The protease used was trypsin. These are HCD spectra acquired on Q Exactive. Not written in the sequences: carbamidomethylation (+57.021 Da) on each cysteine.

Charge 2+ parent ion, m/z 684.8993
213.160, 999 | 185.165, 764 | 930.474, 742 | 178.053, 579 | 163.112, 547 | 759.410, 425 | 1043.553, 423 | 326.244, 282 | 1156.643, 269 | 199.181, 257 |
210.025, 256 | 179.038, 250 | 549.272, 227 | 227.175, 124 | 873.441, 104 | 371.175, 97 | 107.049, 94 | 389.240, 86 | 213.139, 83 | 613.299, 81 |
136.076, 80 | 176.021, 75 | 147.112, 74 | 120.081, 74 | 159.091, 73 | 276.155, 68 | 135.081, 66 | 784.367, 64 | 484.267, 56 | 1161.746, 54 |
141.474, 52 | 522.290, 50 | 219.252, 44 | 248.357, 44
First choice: VIIIGNPLCLEK, very strong, 99%
Mods: only the fixed ones
Formula: C62H109N15O17S
Calculated monoisotopic mass: 1367.7847 Da
Backbone bonds with an ion: 9 of 11
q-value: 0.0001
Neutral mass: 1367.784 Da
Fragment annotation:
147.112: y1
185.165: a2
199.181: int II-CO
213.160: b2
227.175: int II
276.155: y2
326.244: b3
371.175: int PLC
389.240: y3
522.290: y9²⁺
549.272: y4
613.299: int PLCLE
759.410: y6
873.441: y7
930.474: y8
1043.553: y9
1156.643: y10